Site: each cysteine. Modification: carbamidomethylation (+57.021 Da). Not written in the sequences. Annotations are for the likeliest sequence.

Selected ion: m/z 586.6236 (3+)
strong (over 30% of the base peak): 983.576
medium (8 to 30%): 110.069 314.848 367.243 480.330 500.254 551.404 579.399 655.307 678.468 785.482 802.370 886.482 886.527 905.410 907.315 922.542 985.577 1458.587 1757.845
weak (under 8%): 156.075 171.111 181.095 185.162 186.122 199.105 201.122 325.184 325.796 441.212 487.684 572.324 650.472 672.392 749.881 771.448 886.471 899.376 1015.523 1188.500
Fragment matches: 110.07 is imm H, 500.25 is y_13(3+), 672.39 is y_6-NH3, 749.88 is y_13(2+), 785.48 is y_7-NH3, 1015.52 is y_9-NH3, 1757.85 is precursor
Peptide call: VCPTHMDDLAETLKK, 0.60
Neutral mass: 1756.849 Da

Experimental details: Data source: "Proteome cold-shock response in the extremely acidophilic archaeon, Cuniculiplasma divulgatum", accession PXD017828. The sample analysed here came from Cuniculiplasma divulgatum. Protease for the digest: trypsin.